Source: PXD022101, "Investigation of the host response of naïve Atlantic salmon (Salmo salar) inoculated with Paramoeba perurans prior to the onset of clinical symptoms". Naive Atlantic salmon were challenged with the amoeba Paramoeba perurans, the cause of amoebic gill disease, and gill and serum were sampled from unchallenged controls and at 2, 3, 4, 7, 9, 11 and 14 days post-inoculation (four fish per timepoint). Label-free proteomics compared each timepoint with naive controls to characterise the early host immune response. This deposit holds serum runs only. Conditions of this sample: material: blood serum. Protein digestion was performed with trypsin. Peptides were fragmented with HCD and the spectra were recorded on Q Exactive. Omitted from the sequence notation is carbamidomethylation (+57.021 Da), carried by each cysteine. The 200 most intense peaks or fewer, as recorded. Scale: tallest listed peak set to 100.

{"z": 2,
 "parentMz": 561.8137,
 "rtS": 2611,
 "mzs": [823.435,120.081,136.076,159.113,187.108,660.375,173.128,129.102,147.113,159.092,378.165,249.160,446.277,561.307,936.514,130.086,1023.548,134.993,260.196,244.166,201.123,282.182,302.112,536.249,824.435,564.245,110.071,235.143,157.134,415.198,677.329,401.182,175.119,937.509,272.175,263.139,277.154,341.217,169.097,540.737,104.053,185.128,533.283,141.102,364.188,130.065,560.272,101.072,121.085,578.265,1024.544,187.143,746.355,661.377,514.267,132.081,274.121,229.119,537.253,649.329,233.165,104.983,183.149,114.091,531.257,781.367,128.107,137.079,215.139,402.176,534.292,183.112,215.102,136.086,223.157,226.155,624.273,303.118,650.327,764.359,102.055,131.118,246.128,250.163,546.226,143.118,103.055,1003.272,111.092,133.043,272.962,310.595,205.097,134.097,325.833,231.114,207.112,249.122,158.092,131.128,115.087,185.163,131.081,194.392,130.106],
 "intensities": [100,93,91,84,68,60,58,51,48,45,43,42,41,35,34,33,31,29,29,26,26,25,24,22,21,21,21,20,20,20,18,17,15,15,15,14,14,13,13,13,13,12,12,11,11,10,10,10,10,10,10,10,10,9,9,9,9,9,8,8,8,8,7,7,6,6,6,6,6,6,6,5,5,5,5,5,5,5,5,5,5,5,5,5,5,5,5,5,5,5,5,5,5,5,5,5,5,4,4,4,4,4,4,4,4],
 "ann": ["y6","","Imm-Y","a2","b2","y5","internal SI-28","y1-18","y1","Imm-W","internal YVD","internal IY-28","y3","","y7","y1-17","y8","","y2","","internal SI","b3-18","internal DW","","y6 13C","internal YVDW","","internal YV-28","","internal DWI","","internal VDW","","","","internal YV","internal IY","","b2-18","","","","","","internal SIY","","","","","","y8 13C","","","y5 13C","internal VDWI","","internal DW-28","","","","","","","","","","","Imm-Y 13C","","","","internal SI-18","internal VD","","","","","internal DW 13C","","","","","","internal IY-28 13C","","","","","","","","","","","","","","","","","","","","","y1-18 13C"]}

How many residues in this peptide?
9 residues.

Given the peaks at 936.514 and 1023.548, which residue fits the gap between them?
The two peaks differ by 87.034; this matches serine (S), residue mass 87.032.

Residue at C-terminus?
The residue is lysine (K).

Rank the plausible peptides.
VSIYVDWIK 99%

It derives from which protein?
Hepatocyte growth factor-like protein (LOC106582772, A0A1S3P228), residues 697 to 705.

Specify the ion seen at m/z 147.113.
m/z 147.113, ion y1, the last residue (K), charge 1+.